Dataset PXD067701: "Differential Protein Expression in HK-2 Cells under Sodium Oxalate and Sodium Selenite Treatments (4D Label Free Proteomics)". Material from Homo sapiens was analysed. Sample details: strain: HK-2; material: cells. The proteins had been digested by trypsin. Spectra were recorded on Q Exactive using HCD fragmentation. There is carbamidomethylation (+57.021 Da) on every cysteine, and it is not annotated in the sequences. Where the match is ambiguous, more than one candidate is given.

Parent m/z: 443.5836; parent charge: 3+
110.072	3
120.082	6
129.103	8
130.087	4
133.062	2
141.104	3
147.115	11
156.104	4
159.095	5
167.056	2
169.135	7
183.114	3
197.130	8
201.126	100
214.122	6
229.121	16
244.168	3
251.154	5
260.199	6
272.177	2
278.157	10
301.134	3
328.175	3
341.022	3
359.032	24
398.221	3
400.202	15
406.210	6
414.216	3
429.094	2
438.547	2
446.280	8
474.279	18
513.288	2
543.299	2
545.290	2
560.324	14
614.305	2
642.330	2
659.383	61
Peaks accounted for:
y1 +K	147.115
y2 +M	278.157
y4 +PV	474.279
b2 +LH	251.154
b3 +F	398.221
b4 +F	545.290
y1-18	129.103
y1-17	130.087
H immonium	110.072
F immonium	120.082
Suggested sequence: LHFFNPVPVMK 99%
Modified residues: none | Theoretical neutral mass: 1327.7111 Da | Intensity explained: 18% | Backbone bonds with an ion: 6 of 10 | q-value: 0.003 | Protein match: Hydroxyacyl-coenzyme A dehydrogenase, mitochondrial (HADH, Q16836) | Location: 169-179 | Neutral mass: 1327.729 Da | Order not fixed by the main ion series: L1-H2, N5-V7, P8-V9